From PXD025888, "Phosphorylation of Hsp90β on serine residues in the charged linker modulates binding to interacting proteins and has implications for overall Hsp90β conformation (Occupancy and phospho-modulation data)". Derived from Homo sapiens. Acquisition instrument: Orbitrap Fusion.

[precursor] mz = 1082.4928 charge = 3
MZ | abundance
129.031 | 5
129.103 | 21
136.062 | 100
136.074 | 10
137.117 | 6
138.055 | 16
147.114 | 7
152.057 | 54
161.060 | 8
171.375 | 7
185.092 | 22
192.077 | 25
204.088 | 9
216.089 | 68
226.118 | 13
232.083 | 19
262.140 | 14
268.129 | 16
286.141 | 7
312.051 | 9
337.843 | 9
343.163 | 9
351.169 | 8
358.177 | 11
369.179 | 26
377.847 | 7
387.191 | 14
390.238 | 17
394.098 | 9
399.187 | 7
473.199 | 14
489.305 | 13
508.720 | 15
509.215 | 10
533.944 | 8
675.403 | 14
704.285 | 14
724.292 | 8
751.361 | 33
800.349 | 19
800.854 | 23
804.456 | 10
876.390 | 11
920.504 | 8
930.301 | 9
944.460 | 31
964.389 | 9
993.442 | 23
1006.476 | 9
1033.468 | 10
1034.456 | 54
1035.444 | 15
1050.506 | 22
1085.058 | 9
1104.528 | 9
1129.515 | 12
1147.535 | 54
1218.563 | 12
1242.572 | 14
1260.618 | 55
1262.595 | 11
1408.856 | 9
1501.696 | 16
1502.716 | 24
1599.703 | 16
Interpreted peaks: nothing assigned
First choice: not identified
Observed mass: 3244.457 Da